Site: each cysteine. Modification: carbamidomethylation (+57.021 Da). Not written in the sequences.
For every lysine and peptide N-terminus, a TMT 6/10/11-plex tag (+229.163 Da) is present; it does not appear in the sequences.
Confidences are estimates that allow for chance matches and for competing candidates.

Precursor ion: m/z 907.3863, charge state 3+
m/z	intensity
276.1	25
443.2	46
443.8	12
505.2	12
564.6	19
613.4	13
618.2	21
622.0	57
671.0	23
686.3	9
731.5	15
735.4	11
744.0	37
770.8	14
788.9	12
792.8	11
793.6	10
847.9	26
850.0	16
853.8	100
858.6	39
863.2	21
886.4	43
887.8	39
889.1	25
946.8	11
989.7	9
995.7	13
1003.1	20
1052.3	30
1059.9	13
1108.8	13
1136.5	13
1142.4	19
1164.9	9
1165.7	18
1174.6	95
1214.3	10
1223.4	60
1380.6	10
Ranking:
#1 REEGS[+79.9663]DIEDEDM[+15.9949]EELLNDTR | high, 99%
Monoisotopic mass: 2719.1371 Da
Backbone bonds with an ion: 9 of 19
Protein match: ATP-dependent RNA helicase DDX55 (DDX55, Q8NHQ9)
Residues: 540-559
Neutral mass: 2719.137 Da
Residues whose order the peaks leave open: R1-E8, M12-E14, T19-R20
Annotation: 1223.4 b18²⁺, 622.0 b9-H3PO4²⁺, 443.2 b6-H3PO4²⁺, 744.0 b11-H3PO4²⁺, 1052.3 b15²⁺, 276.1 y2, 671.0 b9²⁺, 618.2 y5, 1003.1 b15-H3PO4²⁺, 564.6 b8-H3PO4²⁺, 1165.7 b17²⁺, 731.5 y6, 1059.9 b16-H3PO4²⁺, 995.7 b14²⁺, 613.4 b8²⁺, 1108.8 b16²⁺, 1136.5 y9, 505.2 y4, 792.8 b11²⁺, 735.4 b10²⁺, 946.8 b14-H3PO4²⁺, 1380.6 y11, 686.3 b10-H3PO4²⁺, 989.7 y8 or y17-H3PO4²⁺

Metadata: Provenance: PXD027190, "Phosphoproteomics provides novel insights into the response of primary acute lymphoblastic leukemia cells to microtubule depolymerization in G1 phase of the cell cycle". Derived from Homo sapiens. Sample details: strain: ALL-5 primary acute lymphoblastic leukemia cells; material: cells (G1 phase, elutriated); health: acute lymphoblastic leukemia; medium: Iscove's Modified Dulbecco's Medium with supplements; extract: phosphopeptide enriched (TiO2 and Fe-NTA). Protease used: trypsin. Spectrometer: Orbitrap Fusion Lumos. Fragment masses are of low resolution, good to about 0.5 m/z.